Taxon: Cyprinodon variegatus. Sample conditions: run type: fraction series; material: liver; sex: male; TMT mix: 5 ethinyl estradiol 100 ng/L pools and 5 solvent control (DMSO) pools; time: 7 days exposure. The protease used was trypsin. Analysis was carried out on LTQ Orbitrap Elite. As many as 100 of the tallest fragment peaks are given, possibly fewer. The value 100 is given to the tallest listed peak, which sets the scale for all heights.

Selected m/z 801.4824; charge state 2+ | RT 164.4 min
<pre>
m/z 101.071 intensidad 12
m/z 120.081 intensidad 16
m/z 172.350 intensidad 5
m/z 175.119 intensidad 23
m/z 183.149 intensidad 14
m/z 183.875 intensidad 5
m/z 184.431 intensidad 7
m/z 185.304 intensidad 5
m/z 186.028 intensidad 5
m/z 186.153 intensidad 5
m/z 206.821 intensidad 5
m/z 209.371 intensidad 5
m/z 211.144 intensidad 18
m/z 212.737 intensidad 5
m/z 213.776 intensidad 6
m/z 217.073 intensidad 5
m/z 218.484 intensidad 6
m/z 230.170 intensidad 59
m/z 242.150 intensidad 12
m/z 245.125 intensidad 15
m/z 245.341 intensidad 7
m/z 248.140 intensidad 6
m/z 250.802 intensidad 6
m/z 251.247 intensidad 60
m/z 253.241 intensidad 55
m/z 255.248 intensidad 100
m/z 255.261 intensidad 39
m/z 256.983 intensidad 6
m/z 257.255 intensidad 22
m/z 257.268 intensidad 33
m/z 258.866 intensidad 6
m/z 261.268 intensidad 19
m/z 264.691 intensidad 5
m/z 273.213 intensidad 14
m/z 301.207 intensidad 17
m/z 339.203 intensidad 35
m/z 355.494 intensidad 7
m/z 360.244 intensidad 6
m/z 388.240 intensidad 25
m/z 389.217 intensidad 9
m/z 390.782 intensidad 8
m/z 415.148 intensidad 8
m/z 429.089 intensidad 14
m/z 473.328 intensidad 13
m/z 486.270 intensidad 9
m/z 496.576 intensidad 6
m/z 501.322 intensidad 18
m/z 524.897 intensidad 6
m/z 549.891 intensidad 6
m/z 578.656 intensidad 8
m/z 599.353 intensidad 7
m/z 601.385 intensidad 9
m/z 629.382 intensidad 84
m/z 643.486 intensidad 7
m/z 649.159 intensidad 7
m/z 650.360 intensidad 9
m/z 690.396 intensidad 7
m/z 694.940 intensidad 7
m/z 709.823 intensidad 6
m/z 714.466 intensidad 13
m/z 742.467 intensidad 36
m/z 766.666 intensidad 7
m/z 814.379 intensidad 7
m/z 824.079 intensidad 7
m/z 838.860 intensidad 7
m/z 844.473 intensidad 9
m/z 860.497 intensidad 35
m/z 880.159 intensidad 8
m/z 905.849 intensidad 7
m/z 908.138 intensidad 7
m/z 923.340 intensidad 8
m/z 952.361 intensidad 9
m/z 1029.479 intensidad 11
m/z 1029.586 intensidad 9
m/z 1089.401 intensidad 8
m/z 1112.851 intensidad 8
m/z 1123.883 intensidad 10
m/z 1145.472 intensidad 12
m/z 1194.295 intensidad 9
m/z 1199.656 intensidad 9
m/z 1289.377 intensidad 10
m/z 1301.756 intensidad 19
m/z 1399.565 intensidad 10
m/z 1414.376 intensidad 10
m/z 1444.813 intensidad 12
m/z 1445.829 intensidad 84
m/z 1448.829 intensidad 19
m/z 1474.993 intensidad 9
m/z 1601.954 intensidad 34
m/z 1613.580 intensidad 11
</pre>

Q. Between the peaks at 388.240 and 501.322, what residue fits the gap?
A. The distance between the peaks is 113.082, which fits the residue mass of leucine or isoleucine (L/I), 113.084.

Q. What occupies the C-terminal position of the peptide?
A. That is arginine (R).

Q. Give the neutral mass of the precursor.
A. The value is 1600.950 Da, the product of (m/z − 1.00728) and 2.

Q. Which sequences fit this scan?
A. (tmt)-ASLQLPLQFLSR
Certainty: 99%

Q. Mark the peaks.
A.
| m/z | ion |
|---|---|
| 101.071 | Imm-Q |
| 120.081 | Imm-F |
| 175.119 | y1 |
| 230.170 | cleaved tag |
| 245.125 | y2-NH3 |
| 273.213 | a1 |
| 301.207 | b1 |
| 339.203 | int. QLP |
| 360.244 | a2 |
| 388.240 | b2 |
| 389.217 | int. LQF |
| 473.328 | a3 |
| 486.270 | int. PLQF |
| 501.322 | b3 |
| 599.353 | y10-NH3^2 |
| 601.385 | a4 |
| 629.382 | b4 |
| 650.360 | y5 |
| 714.466 | a5 |
| 742.467 | b5 |
| 860.497 | y7 |
| 1301.756 | y11 |
| 1601.954 | parent |

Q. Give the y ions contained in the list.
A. y1, y5, y7 and y11.

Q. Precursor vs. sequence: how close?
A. Calc. m/z 801.4825, error -0.1 ppm.

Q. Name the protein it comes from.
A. Niemann-Pick disease, type C1 (A0A3Q2DFM1), residues 92 to 103 (not unique: other genes encoding it, 1).